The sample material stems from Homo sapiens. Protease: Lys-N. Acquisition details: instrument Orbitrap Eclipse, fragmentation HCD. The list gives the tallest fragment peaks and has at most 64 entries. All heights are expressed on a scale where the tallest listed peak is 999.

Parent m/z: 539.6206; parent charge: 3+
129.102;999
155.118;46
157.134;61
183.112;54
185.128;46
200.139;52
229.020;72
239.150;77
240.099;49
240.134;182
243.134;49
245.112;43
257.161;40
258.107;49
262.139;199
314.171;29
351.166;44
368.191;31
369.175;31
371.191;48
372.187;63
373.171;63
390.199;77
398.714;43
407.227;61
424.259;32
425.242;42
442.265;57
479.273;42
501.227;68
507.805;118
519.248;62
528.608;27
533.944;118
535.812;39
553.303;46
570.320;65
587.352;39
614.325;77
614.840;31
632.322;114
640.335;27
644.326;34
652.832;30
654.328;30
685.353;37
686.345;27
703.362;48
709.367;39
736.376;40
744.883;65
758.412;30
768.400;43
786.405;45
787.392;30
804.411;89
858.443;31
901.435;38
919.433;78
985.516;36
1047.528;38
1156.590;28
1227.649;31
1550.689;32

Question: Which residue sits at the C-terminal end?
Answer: D (aspartate).

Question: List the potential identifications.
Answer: KALEQKDTALEQKD
Match probability: 99%

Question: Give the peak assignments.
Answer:
m/z 157.134: AL-CO internal
m/z 183.112: b2-NH3
m/z 185.128: AL internal
m/z 200.139: b2
m/z 240.099: EQ-H2O internal
m/z 243.134: LE internal
m/z 245.112: y2-NH3
m/z 257.161: QK internal
m/z 258.107: EQ internal
m/z 262.139: y2
m/z 314.171: ALE internal
m/z 371.191: LEQ internal
m/z 372.187: y3-H2O
m/z 373.171: y3-NH3
m/z 390.199: y3
m/z 398.714: b7-NH3^2+
m/z 407.227: b7^2+
m/z 424.259: b4-H2O
m/z 425.242: b4-NH3
m/z 442.265: b4
m/z 501.227: y4-H2O
m/z 519.248: y4
m/z 533.944: p-NH3^3+
m/z 553.303: b5-NH3
m/z 570.320: b5
m/z 614.325: b11^2+
m/z 632.322: y5
m/z 652.832: y11^2+
m/z 685.353: y6-H2O
m/z 686.345: y6-NH3
m/z 703.362: y6
m/z 709.367: y12^2+
m/z 736.376: y13-NH3^2+
m/z 744.883: y13^2+
m/z 786.405: y7-H2O
m/z 787.392: y7-NH3
m/z 804.411: y7
m/z 901.435: y8-H2O
m/z 919.433: y8
m/z 985.516: b9
m/z 1047.528: y9
m/z 1227.649: b11